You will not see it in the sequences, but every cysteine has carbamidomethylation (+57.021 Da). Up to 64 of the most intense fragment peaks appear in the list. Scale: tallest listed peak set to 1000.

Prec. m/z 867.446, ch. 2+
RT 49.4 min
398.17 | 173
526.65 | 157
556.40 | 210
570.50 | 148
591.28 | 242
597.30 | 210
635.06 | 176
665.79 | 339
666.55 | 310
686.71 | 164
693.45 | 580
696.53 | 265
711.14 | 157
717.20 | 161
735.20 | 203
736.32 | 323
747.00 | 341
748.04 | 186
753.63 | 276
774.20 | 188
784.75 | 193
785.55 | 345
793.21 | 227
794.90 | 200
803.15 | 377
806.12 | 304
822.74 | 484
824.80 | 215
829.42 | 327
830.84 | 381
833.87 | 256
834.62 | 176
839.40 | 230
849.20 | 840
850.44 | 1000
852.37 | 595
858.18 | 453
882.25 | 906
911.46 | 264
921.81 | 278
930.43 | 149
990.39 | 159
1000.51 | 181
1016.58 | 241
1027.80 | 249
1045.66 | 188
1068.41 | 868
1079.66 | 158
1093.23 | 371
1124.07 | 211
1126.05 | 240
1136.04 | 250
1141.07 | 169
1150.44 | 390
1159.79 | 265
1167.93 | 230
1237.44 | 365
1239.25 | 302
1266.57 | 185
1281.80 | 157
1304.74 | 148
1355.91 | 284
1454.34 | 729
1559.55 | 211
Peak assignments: y8 (882.25), y10 (1068.41), y12 (1266.57), b9 (852.37), b8-H2O (735.20), p-H2O++ (858.18)
Interpretation: AGIPEVVSVGALDM(+15.99)VNF 99%
Molecular formula: C77H124N18O25S
Calculated monoisotopic mass: 1732.8706 Da
Explained intensity: 16%
Cleavages seen: 3 of 16
Protein match: Tm-1-like ATP-binding domain-containing protein (ACWI_08340, A0A1F2PK02)
Position in protein: 268-284
Neutral mass: 1732.877 Da
Termini: one end was not made by the enzyme
Stretches of unproven order: A1-E5, S8-V9, G10-F17

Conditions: Species listed for the study: Acetobacterium wieringae and Anaerotignum neopropionicum DSM 3847. The protease used was trypsin. Spectra were acquired by CID fragmentation; the instrument was LTQ Orbitrap. Expect fragment mass errors of up to 0.5 m/z.